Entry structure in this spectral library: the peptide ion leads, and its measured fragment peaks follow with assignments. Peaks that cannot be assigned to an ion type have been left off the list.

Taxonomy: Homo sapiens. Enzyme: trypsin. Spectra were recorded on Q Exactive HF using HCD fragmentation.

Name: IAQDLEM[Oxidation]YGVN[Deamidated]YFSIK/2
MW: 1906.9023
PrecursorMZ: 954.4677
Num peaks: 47
101.072 631 imm(Q)
102.056 144 imm(E)
120.081 579 imm(F)
129.103 427 y1-18
130.087 332 y1-17
136.076 449 imm(Y)
147.113 707 y1
157.135 270 a2
173.130 157 int SI-28
183.114 83 int SI-18
185.129 345 b2
200.105 181 int AQ
201.125 202 int SI
215.141 152 int LE-28
216.100 98 int QD-28
229.119 175 int DL
243.136 123 int LE
244.094 552 int QD
260.199 220 y2
277.086 110 int EM[Oxidation]
279.099 79 int N[Deamidated]Y
313.190 238 b3
315.130 530 int AQD
347.229 519 y3
357.178 146 int QDL
390.172 79 int LEM[Oxidation]
428.214 429 b4
494.300 475 y4
505.202 91 int DLEM[Oxidation]
657.363 735 y5
670.343 128 b6
754.369 109 y6-18
755.355 79 y6-17
772.391 999 y6
853.391 95 y14-18^2+
871.452 138 y7
928.480 773 y8
1091.550 548 y9
1174.576 266 y10-64
1238.591 331 y10
1303.622 246 y11-64
1350.619 120 y11-17
1367.627 242 y11
1416.713 96 y12-64
1480.695 131 y12
1531.735 124 y13-64
1595.728 170 y13
Conf.: almost certain

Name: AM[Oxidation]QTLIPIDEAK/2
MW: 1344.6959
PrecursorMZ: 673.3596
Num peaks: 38
101.072 374 imm(Q)
102.056 227 imm(E)
129.103 700 y1-18
130.087 419 y1-17
147.113 798 y1
155.083 394 b2-64
200.140 109 y2-18
201.124 692 y2-17
218.151 313 y2
219.081 999 b2
283.142 270 b3-64
325.189 129 int QTL-18
326.172 320 int PID
329.184 171 y3-18
343.199 168 int QTL
347.140 365 b3
347.194 238 y3
430.176 314 b4-18
439.257 114 int IPID
448.186 248 b4
455.217 517 int PIDE
462.221 495 y4
526.250 444 int PIDEA
533.280 122 a5
543.264 309 b5-18
555.316 384 y10-18^2+
561.269 269 b5
575.308 136 y5
610.356 159 b6-64
641.358 274 parent-64^2+
654.347 198 y6-18
656.342 205 b6-18
785.448 924 y7
898.529 500 y8
999.578 506 y9
1109.617 179 y10-18
1110.614 472 y10-17
1127.634 353 y10
Conf.: almost certain